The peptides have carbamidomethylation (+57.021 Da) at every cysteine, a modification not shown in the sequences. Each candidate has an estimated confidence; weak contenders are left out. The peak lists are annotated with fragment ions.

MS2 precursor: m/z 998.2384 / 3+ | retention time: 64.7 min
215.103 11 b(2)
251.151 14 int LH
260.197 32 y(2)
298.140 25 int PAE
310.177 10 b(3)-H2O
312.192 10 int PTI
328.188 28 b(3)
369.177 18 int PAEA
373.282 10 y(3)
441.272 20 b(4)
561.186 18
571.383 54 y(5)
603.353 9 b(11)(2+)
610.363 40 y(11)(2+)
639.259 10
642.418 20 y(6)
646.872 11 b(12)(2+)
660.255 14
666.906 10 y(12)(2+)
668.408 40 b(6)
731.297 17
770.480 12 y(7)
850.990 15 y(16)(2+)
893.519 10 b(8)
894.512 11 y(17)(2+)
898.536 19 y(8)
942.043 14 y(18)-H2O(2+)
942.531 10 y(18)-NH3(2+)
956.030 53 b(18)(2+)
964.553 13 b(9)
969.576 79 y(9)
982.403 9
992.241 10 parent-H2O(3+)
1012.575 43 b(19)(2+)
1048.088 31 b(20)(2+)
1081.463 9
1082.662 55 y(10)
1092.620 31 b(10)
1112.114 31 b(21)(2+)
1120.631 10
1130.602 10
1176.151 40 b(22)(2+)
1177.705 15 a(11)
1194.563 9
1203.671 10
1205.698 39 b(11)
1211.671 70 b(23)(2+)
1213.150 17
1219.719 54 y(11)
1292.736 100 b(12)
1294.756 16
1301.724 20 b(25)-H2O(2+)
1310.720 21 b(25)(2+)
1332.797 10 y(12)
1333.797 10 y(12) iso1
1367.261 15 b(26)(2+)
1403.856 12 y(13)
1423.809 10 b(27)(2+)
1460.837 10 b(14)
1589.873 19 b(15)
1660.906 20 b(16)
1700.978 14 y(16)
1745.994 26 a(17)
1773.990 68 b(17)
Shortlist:
#1 [Acetyl]-ATLLARPQAQLSPAEALHLAQQAPTILK [almost certain, 99%]
Elemental formula: C134H226N38O39 | Precursor error: +2.1 ppm | Explained intensity: 90% | Bond coverage: 22 of 27 | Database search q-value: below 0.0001 | Protein: ER membrane protein complex subunit 2 (FUG_LOCUS343179, A0A2H3HEY4) | Residues: 2-29 | Precursor neutral mass: 2991.693 Da

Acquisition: The sample was obtained from Fusarium graminearum. Conditions of this sample: extract: stress granule-enriched fraction. The protease used was trypsin. What were the spectra measured on? Q Exactive.